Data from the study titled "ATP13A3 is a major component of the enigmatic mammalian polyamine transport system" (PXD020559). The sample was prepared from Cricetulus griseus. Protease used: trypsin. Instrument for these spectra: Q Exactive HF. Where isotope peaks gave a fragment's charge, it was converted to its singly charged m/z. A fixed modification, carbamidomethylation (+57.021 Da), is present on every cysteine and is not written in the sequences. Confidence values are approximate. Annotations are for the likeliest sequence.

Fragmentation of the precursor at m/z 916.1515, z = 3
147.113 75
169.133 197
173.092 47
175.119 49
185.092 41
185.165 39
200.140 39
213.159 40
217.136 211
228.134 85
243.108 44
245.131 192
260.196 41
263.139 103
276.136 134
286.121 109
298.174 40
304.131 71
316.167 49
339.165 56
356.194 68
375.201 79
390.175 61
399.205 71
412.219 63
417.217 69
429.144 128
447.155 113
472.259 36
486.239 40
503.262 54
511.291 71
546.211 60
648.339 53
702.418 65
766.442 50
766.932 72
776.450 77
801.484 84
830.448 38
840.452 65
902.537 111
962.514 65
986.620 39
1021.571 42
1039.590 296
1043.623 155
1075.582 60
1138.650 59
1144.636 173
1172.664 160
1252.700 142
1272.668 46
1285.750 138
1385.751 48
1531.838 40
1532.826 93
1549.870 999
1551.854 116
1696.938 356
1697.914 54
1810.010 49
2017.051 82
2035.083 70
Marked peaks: 147.113 y(1) +K; 260.196 y(2) +I; 702.418 y(6); 801.484 y(7) +V; 902.537 y(8) +T; 1039.590 y(9) +H; 1138.650 y(10) +V; 1252.700 y(11) +N; 1549.870 y(14) +PSI; 1696.938 y(15) +F; 1810.010 y(16) +L; 245.131 b(2) +LM; 316.167 b(3) +A; 417.217 b(4) +T; 1021.571 y(9)-H2O; 511.291 y(9)-H2O²⁺; 1532.826 y(14)-NH3; 766.442 y(14)-H2O²⁺; 766.932 y(14)-NH3²⁺; 840.452 y(15)-NH3²⁺; 2035.083 y(18)-NH3; 399.205 b(4)-H2O; 217.136 a(2); 173.092 int AT; 185.092 int PS; 200.140 int NL-CO; 228.134 int NL; 243.108 int QN; 276.136 int FQ; 286.121 int MAT-H2O; 298.174 int PSI; 304.131 int MAT; 356.194 int QNL; 375.201 int NLF; 390.175 int FQN; 412.219 int PSIN; 472.259 int NLFP; 503.262 int FQNL
Peptide matches:
#1 LMATMFQNLFPSINVHTVNLNTIK (confidence 99%)
PTMs: none
Formula: C124H200N32O34S2
Precursor error: -0.7 ppm
Explained intensity: 66%
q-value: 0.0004